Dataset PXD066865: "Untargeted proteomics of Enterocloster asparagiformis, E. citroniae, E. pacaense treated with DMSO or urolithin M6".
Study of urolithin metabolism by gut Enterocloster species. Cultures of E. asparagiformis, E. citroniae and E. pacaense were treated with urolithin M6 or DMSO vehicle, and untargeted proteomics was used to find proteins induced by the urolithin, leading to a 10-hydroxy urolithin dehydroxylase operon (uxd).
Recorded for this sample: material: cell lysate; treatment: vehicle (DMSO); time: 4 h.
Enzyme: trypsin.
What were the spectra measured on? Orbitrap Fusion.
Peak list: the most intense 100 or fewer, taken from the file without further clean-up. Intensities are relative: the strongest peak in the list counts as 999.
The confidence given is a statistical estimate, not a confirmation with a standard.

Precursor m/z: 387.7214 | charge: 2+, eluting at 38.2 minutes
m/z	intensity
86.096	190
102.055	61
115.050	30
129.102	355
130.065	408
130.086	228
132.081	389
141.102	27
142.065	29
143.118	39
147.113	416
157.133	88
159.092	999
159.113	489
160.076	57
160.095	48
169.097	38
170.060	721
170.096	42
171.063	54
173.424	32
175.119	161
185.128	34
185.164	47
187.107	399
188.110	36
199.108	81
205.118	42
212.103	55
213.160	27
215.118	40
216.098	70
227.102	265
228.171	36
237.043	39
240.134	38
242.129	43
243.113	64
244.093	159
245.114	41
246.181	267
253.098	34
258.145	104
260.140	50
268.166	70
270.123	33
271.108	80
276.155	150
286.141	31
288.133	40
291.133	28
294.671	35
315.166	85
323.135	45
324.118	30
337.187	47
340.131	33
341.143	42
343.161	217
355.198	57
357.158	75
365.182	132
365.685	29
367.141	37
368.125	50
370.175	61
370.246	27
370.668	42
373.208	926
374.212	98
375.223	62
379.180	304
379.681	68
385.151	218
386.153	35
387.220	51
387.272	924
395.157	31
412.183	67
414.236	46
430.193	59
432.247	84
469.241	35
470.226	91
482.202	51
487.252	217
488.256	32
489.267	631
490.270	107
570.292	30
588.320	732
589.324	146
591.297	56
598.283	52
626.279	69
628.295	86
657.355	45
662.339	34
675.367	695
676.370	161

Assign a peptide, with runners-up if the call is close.
VSVGGEVK (almost certain)

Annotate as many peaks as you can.
675.367 y7
489.267 y5
159.113 a2
147.113 y1
187.107 b2
129.102 y1-H2O
246.181 y2
130.086 y1-NH3
343.161 int. VGGE
676.370 y7 13C
244.093 int. GGE
490.270 y5 13C
432.247 y4
268.166 b3-H2O
375.223 y3
102.055 imm E
414.236 y4-H2O
657.355 y7-H2O
169.097 b2-H2O
188.110 b2 13C
228.171 y2-H2O
294.671 y6^2
286.141 int. GEV